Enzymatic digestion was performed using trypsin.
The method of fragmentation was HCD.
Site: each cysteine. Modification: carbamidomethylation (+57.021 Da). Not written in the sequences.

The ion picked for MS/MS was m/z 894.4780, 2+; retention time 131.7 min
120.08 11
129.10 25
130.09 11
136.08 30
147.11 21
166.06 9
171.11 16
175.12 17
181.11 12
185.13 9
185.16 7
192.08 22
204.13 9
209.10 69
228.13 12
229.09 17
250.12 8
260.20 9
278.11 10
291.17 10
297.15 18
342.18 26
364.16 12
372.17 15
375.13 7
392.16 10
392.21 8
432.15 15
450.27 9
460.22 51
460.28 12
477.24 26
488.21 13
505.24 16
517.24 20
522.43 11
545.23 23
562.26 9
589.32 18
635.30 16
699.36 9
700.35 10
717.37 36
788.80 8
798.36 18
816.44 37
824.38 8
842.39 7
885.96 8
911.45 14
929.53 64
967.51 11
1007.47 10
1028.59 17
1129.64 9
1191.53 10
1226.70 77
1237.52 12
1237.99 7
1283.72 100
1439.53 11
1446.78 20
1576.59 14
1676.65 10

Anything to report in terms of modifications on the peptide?
Yes. Mods: deamidation on Q13.

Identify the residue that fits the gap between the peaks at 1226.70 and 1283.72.
The spacing of 57.02 matches glycine (G), whose residue mass is 57.02.

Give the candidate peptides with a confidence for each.
  LGGNYGPTVLVQQ(deam)EALK - 98%

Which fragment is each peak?
147.11 -> y1 | 260.20 -> y2 | 460.28 -> y4 | 589.32 -> y5 | 717.37 -> y6 | 816.44 -> y7 | 929.53 -> y8 | 1028.59 -> y9 | 1129.64 -> y10 | 1226.70 -> y11 | 1283.72 -> y12 | 1446.78 -> y13 | 171.11 -> b2 | 228.13 -> b3 | 342.18 -> b4 | 505.24 -> b5 | 562.26 -> b6 | 129.10 -> y1-H2O | 130.09 -> y1-NH3 | 699.36 -> y6-H2O | 700.35 -> y6-NH3 | 488.21 -> b5-NH3 | 545.23 -> b6-NH3 | 842.39 -> b9-NH3 | 477.24 -> a5 | 885.96 -> parent-NH3++ | 185.13 -> int AL | 229.09 -> int GGN | 250.12 -> int NY-CO | 278.11 -> int NY | 392.16 -> int GGNY | 136.08 -> imm Y

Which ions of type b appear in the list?
b2, b3, b4, b5 and b6.

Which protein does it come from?
Branched-chain-amino-acid aminotransferase, mitochondrial (BCAT2, O15382), residues 230 to 246.